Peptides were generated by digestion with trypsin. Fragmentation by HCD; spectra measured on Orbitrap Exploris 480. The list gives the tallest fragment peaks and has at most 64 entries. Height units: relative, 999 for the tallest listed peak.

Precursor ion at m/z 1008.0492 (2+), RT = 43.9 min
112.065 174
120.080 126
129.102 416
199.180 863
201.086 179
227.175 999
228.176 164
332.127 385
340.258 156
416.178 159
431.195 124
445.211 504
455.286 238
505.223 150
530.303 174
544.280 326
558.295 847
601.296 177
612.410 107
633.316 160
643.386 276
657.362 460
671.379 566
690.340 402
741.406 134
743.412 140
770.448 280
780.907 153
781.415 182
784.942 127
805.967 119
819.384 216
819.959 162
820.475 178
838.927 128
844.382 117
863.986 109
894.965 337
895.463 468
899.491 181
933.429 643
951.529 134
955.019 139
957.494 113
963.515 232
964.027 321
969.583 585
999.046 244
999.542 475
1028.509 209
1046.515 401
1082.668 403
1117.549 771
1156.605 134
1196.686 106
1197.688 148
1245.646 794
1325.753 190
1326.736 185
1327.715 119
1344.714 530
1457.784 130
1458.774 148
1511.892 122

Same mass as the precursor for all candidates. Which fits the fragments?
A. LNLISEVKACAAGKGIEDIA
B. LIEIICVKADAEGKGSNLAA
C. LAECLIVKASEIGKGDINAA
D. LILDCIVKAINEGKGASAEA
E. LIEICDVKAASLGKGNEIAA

The answer is D.

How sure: 99%
Assigned peaks: {"y6": 505.223, "y7 +K": 633.316, "y8 +G": 690.340, "y9 +E": 819.384, "y10 +N": 933.429, "y11 +I": 1046.515, "y12 +A": 1117.549, "y13 +K": 1245.646, "y14 +V": 1344.714, "y15 +I": 1457.784, "y16²⁺ +C": 780.907, "y18²⁺ +LD": 894.965, "b2 +LI": 227.175, "b3 +L": 340.258, "b4 +D": 455.286, "b5 +C": 558.295, "b6 +I": 671.379, "b7 +V": 770.448, "b9 +KA": 969.583, "b10 +I": 1082.668, "b11 +N": 1196.686, "b12 +E": 1325.753, "b16²⁺": 819.959, "b19²⁺ +SAE": 963.515, "y2-H2O": 201.086, "y11-H2O": 1028.509, "b19-NH3²⁺": 955.019, "a2": 199.180, "a5": 530.303, "a6": 643.386, "precursor-H2O²⁺": 999.046, "precursor-NH3²⁺": 999.542, "internal LDC": 332.127, "internal DCIV": 431.195, "internal ILDC": 445.211, "y16²⁺ 13C": 781.415, "y18²⁺ 13C": 895.463, "b11 13C": 1197.688}